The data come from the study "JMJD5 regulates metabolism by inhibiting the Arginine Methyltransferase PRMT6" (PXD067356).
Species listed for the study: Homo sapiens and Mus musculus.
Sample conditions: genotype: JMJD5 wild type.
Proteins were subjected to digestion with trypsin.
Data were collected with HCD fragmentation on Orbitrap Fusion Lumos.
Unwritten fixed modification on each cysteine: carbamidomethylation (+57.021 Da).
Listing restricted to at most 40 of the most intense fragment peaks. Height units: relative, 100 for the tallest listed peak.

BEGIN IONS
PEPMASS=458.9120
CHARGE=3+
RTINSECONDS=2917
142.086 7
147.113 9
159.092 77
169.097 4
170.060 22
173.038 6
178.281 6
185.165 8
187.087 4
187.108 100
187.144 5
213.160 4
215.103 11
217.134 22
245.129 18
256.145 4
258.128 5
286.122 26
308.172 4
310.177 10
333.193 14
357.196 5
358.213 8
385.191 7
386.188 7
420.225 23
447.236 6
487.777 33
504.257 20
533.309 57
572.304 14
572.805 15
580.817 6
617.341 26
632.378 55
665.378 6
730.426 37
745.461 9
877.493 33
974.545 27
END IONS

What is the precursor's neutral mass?
With 1.00728 as the proton mass, (m/z − 1.00728) × 3 = 1373.714 Da.

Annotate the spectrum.
147.113: y1, 310.177: y2, 447.236: y3, 504.257: y4, 617.341: y5, 730.426: y6, 877.493: y7, 974.545: y8, 487.777: y8++, 580.817: y9++, 215.103: b2, 572.304: y9-NH3++, 187.108: a2, 217.134: internal PF-CO, 245.129: internal PF, 308.172: internal LGH, 358.213: internal PFL, 665.378: internal PFLLGH, 159.092: immonium W, 572.805: y9-NH3++ M+1

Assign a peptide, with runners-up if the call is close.
DVWPFLLGHYK
ID confidence: 99%

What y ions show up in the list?
y1, y2, y3, y4, y5, y6, y7, y8 and y9.

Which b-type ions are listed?
b2.

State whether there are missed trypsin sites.
None.

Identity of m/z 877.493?
The peak at m/z 877.493 is y7: the last 7 residues (FLLGHYK), charge 1+.